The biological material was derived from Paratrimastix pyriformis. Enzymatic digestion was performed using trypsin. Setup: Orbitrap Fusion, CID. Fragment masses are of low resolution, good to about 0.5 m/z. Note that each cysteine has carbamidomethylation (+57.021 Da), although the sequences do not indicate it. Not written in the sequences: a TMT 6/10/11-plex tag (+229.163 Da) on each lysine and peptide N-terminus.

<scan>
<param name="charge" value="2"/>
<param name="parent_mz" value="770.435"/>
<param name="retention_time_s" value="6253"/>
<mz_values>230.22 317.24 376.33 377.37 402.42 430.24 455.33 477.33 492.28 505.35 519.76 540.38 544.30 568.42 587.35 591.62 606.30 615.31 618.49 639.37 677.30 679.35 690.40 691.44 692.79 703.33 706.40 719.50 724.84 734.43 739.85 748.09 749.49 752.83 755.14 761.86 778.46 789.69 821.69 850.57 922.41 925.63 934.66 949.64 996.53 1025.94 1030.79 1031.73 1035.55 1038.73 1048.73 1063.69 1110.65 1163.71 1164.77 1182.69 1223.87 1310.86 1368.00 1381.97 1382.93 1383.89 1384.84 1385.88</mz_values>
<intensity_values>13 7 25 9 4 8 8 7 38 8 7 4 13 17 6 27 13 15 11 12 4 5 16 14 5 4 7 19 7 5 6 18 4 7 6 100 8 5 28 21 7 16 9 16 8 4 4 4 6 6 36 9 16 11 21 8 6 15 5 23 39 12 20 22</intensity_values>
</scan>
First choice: SINAFCLEK (0.99)
Mods: only the fixed ones
Elemental formula: C63[13C]8H116N14[15N]2O19S
Calculated monoisotopic mass: 1538.8532 Da
Explained intensity: 34%
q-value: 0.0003
Source protein: Battenin (PAPYR_4760, A0ABQ8ULC4)
Protein positions: 96-104
Taxon: Paratrimastix pyriformis
What each peak is: 376.33 (y1+) | 505.35 (y2+) | 618.49 (y3+) | 778.46 (y4+) | 925.63 (y5+) | 996.53 (y6+) | 1110.65 (y7+) | 1223.87 (y8+) | 317.24 (b1+) | 430.24 (b2+) | 544.30 (b3+) | 615.31 (b4+) | 922.41 (b6+) | 1035.55 (b7+) | 1164.77 (b8+) | 402.42 (a2+) | 587.35 (a4+) | 734.43 (a5+) | 761.86 (prec-H2O++) | 377.37 (y1+ M+1)